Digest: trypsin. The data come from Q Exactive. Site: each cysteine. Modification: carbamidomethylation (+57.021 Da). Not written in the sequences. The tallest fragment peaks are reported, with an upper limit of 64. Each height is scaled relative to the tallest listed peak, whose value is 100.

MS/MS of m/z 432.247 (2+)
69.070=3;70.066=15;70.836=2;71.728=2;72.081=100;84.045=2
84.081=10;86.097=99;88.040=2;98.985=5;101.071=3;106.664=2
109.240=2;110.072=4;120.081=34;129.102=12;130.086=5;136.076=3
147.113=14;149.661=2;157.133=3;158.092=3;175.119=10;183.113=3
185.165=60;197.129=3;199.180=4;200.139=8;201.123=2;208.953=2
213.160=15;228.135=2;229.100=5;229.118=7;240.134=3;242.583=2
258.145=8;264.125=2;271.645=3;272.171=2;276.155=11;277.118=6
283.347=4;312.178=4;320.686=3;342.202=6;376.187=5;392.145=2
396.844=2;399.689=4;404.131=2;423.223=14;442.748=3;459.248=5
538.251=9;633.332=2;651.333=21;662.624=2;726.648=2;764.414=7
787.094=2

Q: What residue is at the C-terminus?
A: Lysine (K)

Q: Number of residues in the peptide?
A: Number of residues: 7.

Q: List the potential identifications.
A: VLLDFEK [99%]

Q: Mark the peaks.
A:
* 72.081 = imm. V
* 84.045 = imm. E-H2O
* 84.081 = imm. K-NH3
* 86.097 = imm. L/I
* 88.040 = imm. D
* 120.081 = imm. F
* 129.102 = y1-H2O
* 130.086 = y1-NH3
* 147.113 = y1
* 185.165 = a2
* 201.123 = internal LD-CO
* 213.160 = b2
* 229.118 = internal LD
* 258.145 = y2-H2O
* 276.155 = y2
* 277.118 = internal FE
* 342.202 = internal LLD
* 376.187 = internal LDF
* 392.145 = internal DFE
* 423.223 = y3
* 538.251 = y4
* 651.333 = y5
* 764.414 = y6

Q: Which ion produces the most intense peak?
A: The annotation at m/z 72.081 is imm. V, which stands for the immonium ion of valine.

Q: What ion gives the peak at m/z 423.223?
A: m/z 423.223 is identified as y3, representing the last 3 residues (FEK), charge 1+.

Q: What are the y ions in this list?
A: y1, y2, y3, y4, y5 and y6.